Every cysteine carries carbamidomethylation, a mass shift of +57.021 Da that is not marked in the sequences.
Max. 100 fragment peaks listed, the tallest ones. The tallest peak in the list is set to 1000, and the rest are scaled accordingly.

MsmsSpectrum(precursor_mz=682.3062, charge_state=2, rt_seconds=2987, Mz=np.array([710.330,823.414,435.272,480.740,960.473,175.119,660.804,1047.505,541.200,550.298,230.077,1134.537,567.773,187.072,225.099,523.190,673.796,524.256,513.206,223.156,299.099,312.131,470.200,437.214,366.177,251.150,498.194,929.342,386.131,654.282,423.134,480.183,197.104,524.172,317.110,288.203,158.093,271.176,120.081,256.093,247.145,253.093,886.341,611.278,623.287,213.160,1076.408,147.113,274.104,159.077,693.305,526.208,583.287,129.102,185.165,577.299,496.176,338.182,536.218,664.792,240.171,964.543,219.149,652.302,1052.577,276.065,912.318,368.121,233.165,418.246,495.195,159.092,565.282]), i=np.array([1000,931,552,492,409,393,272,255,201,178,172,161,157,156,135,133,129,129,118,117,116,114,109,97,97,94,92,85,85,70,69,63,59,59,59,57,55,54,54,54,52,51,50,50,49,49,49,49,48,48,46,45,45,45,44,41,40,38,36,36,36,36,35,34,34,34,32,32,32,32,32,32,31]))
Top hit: (+43.01)-GESSHICDFIR
Est. probability: 99%
Not ruled out: none in contention
Precursor error: -0.6 ppm
Matched intensity: 78%
Cleavages seen: 9 of 10
Protein: Palmitoyl-protein thioesterase 1 (PPT1, P50897)
Residues: 154-164
Species: Homo sapiens
Precursor neutral mass: 1362.598 Da
Peak identities: 120.08 is imm. F | 158.09 is y1-NH3 | 175.12 is y1 | 197.10 is int. SH-CO | 223.16 is int. HI-CO | 225.10 is int. SH | 230.08 is b2 | 251.15 is int. HI | 271.18 is y2-NH3 | 276.07 is int. CD | 288.20 is y2 | 299.10 is b3-H2O | 312.13 is int. SSH | 317.11 is b3 | 338.18 is int. SHI | 386.13 is b4-H2O | 418.25 is y3-NH3 | 423.13 is int. CDF | 435.27 is y3 | 480.74 is y7++ | 513.21 is a5 | 523.19 is b5-H2O | 524.26 is y8++ | 526.21 is int. HICD | 536.22 is int. ICDF | 541.20 is b5 | 550.30 is y4 | 567.77 is y9++ | 623.29 is y10-H2O++ | 654.28 is b6 | 673.80 is prec-NH3++ | 693.31 is y5-NH3 | 710.33 is y5 | 823.41 is y6 | 929.34 is b8 | 960.47 is y7 | 1047.51 is y8 | 1076.41 is b9 | 1134.54 is y9

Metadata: The sample material stems from Homo sapiens. The experiment used HCD for fragmentation.